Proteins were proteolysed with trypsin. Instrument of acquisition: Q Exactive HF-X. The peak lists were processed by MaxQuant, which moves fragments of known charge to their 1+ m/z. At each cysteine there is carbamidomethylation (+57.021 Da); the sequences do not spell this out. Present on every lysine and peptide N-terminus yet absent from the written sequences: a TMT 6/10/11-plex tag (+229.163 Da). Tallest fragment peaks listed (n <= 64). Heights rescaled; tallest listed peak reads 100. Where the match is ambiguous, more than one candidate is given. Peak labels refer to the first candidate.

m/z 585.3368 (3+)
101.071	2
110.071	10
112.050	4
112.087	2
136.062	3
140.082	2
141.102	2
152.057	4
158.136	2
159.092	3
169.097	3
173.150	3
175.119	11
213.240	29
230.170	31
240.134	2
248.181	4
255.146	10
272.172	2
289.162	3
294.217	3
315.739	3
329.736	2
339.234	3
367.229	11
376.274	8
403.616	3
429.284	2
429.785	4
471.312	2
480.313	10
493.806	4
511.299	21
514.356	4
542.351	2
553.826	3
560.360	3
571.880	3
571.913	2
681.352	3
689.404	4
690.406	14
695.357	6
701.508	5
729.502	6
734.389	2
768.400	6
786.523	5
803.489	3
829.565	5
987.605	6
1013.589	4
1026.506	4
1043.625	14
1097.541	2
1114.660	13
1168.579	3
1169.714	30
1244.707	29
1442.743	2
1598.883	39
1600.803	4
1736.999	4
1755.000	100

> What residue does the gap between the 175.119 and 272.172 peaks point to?
gap=97.053; residue=proline (P); residue mass=97.053

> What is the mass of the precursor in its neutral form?
The value is 1752.989 Da, the product of (m/z − 1.00728) and 3.

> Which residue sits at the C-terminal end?
Arginine [R].

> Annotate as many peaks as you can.
y1 +R = 175.119 | y2 +P = 272.172 | y5 +PAA = 511.299 | y8 +GAE = 768.400 | b1^2 +K = 294.217 | b2^2 +A = 329.736 | b3 +A = 729.502 | b4 +G = 786.523 | b5^2 +A = 429.284 | b6^2 +E = 493.806 | b7 +G = 1043.625 | b8 +A = 1114.660 | y2-NH3 = 255.146 | a3 = 701.508 | Imm-R-NH3 = 112.087 | cleaved tag = 230.170

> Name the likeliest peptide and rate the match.
KAAGAEGAEPAAPR
Certainty: 0.99
Runners-up: -